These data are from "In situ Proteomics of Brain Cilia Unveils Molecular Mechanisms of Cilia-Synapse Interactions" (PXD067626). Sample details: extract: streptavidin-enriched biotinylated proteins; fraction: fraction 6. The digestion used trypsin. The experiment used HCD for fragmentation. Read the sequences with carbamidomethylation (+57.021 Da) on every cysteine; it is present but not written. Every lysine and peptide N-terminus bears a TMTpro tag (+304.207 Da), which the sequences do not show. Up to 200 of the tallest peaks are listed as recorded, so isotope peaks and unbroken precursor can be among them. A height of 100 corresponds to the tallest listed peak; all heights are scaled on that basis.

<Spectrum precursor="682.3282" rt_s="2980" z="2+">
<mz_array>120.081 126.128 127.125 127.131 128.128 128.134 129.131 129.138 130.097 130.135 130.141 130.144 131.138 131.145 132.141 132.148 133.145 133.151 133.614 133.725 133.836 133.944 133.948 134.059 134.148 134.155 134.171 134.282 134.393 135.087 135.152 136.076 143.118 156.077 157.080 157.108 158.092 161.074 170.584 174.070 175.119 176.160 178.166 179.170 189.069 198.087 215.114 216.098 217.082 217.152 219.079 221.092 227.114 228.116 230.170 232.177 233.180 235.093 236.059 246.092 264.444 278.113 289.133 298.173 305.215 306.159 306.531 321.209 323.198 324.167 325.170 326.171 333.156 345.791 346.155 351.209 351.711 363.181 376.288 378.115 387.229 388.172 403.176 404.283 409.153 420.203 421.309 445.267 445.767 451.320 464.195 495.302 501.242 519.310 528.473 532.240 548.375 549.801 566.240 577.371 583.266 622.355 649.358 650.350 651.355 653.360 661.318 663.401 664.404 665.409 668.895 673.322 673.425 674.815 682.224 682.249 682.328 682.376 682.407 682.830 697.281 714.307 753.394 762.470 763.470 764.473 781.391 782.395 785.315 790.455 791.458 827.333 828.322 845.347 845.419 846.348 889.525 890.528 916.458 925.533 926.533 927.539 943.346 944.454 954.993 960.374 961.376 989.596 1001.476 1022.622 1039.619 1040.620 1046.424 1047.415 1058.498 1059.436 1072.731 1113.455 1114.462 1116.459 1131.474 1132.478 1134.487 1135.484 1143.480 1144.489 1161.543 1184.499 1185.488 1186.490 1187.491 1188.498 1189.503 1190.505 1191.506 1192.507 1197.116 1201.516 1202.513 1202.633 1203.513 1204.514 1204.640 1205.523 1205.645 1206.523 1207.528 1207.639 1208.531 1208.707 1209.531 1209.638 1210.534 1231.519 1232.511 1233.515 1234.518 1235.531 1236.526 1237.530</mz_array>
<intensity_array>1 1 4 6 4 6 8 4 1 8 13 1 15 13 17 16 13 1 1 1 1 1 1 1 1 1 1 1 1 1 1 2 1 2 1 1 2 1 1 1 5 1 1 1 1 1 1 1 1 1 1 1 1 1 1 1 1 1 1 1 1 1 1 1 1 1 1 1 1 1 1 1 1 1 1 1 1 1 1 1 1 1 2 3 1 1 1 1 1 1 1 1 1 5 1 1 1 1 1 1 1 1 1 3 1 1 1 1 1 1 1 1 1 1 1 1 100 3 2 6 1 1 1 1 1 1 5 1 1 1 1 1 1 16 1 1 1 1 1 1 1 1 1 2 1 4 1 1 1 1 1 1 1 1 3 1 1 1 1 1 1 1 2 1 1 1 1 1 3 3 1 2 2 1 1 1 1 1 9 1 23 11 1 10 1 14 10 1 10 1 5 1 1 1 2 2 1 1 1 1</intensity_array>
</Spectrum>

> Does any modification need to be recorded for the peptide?
Negative.

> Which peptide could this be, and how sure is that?
VDMMYGGMR (99%)

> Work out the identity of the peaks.
126.128 reporter ion; 127.125 reporter ion; 127.131 reporter ion; 128.128 reporter ion; 128.134 reporter ion; 129.131 reporter ion; 129.138 reporter ion; 130.135 reporter ion; 130.141 reporter ion; 130.144 reporter ion; 131.138 reporter ion; 131.145 reporter ion; 132.141 reporter ion; 132.148 reporter ion; 133.145 reporter ion; 133.151 reporter ion; 134.148 reporter ion; 134.155 reporter ion; 135.152 reporter ion; 136.076 imm Y; 157.108 y1-H2O; 158.092 y1-NH3; 161.074 GM-CO internal; 175.119 y1; 189.069 GM internal; 221.092 YG internal; 246.092 GGM internal; 278.113 YGG internal; 289.133 y2-NH3; 305.215 cleaved tag; 306.159 y2; 346.155 y3-NH3; 363.181 y3; 376.288 a1; 378.115 DMM internal; 403.176 y4-NH3; 404.283 b1; 409.153 MYGG internal; 420.203 y4; 519.310 b2; 566.240 y5-NH3; 583.266 y5; 622.355 a3; 650.350 b3; 651.355 b3 M+1; 673.322 precursor-H2O^2+; 682.328 precursor^2+; 682.830 precursor^2+ M+1; 697.281 y6-NH3; 714.307 y6; 753.394 a4; 781.391 b4; 782.395 b4 M+1; 828.322 y7-NH3; 845.347 y7; 846.348 y7 M+1; 916.458 a5; 943.346 y8-NH3; 944.454 b5; 960.374 y8; 961.376 y8 M+1; 1001.476 b6; 1058.498 b7